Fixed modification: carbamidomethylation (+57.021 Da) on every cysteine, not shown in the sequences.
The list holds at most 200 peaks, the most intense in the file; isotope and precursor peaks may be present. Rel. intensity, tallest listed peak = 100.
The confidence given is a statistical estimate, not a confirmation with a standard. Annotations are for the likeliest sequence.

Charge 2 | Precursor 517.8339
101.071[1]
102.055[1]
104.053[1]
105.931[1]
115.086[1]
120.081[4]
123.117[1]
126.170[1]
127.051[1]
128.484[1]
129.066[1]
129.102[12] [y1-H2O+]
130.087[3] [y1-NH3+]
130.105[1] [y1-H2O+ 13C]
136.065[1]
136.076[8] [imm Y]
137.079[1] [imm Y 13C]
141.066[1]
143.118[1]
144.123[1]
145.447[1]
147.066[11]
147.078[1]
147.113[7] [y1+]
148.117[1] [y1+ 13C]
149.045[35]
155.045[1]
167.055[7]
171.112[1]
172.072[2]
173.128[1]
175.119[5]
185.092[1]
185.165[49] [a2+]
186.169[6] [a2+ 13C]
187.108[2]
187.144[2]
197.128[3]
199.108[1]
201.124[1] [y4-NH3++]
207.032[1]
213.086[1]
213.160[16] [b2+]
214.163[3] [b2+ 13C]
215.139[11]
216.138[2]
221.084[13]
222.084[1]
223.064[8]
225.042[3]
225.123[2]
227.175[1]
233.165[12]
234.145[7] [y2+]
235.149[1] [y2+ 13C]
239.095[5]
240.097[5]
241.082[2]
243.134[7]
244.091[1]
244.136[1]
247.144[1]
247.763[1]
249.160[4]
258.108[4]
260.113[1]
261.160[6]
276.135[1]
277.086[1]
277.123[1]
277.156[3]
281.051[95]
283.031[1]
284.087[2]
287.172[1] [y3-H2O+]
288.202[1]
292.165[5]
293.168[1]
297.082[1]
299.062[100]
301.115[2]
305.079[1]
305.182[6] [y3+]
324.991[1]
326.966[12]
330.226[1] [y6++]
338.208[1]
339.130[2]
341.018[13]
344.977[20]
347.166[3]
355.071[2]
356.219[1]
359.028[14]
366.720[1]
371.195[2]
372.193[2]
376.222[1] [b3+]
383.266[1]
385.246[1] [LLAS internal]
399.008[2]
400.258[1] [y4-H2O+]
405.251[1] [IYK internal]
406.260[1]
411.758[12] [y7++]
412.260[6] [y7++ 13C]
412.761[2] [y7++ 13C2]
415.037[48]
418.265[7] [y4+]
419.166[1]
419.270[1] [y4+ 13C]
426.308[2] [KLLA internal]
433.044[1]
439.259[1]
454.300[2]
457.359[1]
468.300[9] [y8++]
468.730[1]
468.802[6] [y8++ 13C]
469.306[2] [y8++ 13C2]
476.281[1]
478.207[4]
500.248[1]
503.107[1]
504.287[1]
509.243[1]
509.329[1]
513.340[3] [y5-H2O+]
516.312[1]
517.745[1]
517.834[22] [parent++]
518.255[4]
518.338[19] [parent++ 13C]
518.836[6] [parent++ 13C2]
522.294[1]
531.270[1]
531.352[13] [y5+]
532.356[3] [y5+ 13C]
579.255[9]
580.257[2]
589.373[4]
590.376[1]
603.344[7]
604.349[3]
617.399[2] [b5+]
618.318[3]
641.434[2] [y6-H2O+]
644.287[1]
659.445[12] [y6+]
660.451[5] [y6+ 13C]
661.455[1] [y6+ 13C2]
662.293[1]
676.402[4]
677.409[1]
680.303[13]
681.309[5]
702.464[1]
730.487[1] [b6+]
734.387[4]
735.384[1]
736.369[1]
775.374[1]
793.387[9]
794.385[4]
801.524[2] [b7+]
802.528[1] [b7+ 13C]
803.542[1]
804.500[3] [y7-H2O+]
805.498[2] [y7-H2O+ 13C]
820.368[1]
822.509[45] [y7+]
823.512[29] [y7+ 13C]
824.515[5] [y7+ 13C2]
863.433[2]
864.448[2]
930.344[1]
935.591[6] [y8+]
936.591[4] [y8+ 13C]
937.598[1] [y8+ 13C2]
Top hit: VIYKLLASK 99%
Mods: none
Backbone bonds with an ion: 8 of 8
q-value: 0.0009
Observed mass: 1033.653 Da
Residues the ladder does not order: none

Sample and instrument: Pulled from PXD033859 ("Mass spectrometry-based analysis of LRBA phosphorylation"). The biological material was derived from Mus musculus. The sample: strain: HEK293T; extract: trypsin digest. The proteins were cleaved with trypsin. Note that the instrument was Orbitrap Fusion Lumos.